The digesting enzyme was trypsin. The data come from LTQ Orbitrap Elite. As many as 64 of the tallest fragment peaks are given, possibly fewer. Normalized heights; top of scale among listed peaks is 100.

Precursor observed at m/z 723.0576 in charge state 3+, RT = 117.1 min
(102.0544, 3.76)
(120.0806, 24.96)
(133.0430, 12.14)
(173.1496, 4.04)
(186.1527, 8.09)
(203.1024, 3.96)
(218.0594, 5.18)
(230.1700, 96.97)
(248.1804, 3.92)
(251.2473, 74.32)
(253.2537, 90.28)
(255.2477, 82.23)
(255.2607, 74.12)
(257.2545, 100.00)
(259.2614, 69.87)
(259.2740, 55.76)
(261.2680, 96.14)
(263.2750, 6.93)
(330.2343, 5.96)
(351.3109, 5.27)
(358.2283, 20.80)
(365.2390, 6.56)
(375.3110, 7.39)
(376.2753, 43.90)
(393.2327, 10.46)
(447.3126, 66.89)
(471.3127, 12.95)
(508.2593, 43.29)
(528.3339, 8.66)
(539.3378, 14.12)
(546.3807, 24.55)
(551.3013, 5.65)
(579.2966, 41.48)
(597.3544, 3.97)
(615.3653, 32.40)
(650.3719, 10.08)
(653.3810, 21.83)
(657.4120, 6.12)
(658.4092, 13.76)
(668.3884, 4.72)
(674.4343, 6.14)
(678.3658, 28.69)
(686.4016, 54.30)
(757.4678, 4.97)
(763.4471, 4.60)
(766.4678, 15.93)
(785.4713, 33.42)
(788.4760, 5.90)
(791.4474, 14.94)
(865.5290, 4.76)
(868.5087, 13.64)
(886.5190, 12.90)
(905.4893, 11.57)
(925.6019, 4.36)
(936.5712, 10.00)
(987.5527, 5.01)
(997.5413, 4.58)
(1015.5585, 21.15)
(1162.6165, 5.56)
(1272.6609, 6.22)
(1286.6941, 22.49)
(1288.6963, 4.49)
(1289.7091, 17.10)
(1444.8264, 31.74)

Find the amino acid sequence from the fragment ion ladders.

Precursor m/z 723.0576 at 3+ works out to 2166.151 Da neutral mass.

y series, C-terminal residue first, counted from water plus a proton (19.018):
y1 376.2753: +357.2575 = K(+229.16)
y2 447.3126: +71.0373 = A
y3 546.3807: +99.0681 = V
y4 674.4343: +128.0536 = Q
y5 788.4760: +114.0417 = N
Interval from the last y ion to the full peptide (MH+): 1378.68 = residues not identified by this step

b-ion series, N-terminus onward, starting at 1.007 (a proton):
b1 358.2283: +357.2210 = Q with the terminal +229.16
b2 471.3127: +113.0844 = L/I
b3 528.3339: +57.0212 = G
b4 615.3653: +87.0314 = S
b5 686.4016: +71.0363 = A
b6 785.4713: +99.0697 = V
b7 886.5190: +101.0477 = T
b8 1015.5585: +129.0395 = E

From b 1015.5585, y 788.4760 and the neutral mass: 364.13 = residues not identified by this step

Together the steps give [+229.1629]-QLGSAVTE<364.13>NQVAK[+229.1629], with each open stretch written as its mass. I and L are not distinguished.

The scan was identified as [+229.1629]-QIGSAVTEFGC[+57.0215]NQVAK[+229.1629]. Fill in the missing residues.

364.13: FGC[+57.0215], 364.121 by calculation
The peptide's calculated mass is 2166.151 Da.

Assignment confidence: almost certain
Fragment assignments:
102.0544  imm. E
120.0806  imm. F
133.0430  imm. C(cam)
230.1700  intact tag
330.2343  a1
358.2283  b1
376.2753  y1
447.3126  y2
471.3127  b2
528.3339  b3
546.3807  y3
597.3544  b4-18
615.3653  b4
657.4120  y4-17
658.4092  a5
668.3884  b5-18
674.4343  y4
686.4016  b5
785.4713  b6
788.4760  y5
868.5087  b7-18
886.5190  b7
997.5413  b8-18
1015.5585  b8
Probably mixed in: [+229.1629]-YDAVLNYK[+229.1629]/2 at m/z 722.42, with b2 508.2593, y2 539.3378, b3 579.2966, y3 653.3810, b4 678.3658, y4 766.4678, b5 791.4474, y5 865.5290, b6 905.4893, y6 936.5712